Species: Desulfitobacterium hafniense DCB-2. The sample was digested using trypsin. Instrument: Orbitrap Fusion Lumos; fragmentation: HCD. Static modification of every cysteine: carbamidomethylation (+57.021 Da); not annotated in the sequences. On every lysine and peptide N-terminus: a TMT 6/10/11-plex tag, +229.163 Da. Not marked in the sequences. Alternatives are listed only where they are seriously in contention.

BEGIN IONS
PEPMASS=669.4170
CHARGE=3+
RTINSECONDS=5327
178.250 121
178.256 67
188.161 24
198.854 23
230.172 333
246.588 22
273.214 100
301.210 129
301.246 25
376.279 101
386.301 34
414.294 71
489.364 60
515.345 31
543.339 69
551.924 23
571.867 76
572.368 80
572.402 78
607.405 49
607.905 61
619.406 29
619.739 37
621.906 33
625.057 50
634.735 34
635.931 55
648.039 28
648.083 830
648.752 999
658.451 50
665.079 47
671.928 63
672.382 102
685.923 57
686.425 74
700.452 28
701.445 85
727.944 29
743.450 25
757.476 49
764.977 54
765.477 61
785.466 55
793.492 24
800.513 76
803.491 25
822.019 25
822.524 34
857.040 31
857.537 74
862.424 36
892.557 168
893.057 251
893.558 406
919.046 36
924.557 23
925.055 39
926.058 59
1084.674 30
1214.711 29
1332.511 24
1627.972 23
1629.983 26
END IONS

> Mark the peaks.
whole tag (230.17), a1 (273.21), b1 (301.21), y1 (376.28), a2 (386.30), b2 (414.29), y2 (489.36), a3 (515.35), b3 (543.34), b6++ (571.87), b6++ isotope (572.37), y3-CH4SO (572.40), parent-CH4SO+++ (648.08), b4 (672.38), b8++ (685.92), b8++ isotope (686.43), y4-CH4SO (701.45), a5 (757.48), b5 (785.47), y5-CH4SO (800.51)

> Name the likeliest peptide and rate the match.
{"AIEEIKVEM[Oxidation]LK": 0.99}

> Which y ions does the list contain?
y1 and y2.

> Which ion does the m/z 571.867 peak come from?
m/z 571.867 is due to b6++, that is, the first 6 residues (AIEEIK), charge 2+.